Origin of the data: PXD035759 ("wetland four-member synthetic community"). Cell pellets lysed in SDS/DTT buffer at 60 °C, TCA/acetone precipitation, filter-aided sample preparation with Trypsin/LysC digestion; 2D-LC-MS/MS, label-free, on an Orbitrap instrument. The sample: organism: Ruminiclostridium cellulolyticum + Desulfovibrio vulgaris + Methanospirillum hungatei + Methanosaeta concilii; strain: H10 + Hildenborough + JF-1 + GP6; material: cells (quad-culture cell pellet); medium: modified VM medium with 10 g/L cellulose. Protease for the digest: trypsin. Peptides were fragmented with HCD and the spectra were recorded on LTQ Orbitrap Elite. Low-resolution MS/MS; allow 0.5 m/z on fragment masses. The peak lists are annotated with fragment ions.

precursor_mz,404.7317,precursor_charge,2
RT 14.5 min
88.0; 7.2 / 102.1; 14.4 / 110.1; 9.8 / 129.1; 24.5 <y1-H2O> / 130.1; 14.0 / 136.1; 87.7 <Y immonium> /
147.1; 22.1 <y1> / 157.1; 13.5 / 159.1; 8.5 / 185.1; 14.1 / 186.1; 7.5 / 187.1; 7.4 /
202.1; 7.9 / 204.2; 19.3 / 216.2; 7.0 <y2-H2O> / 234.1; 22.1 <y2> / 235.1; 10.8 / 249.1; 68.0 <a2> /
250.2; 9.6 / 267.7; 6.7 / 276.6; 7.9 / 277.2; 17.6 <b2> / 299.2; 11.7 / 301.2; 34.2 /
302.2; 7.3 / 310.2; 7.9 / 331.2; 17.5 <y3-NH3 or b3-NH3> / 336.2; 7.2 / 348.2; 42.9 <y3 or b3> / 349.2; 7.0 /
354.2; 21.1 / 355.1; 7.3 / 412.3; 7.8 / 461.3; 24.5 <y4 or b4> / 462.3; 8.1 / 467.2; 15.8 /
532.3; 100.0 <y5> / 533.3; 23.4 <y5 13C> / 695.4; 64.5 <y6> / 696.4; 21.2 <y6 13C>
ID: IYALNSK
Confidence in the match: high
Modified residues: none
Formula: C37H61N9O11
Theoretical neutral mass: 807.4491 Da
Bond coverage: 4 of 6
Protein: S-layer domain protein (Ccel_3397, B8I1Q0)
Location: 444-450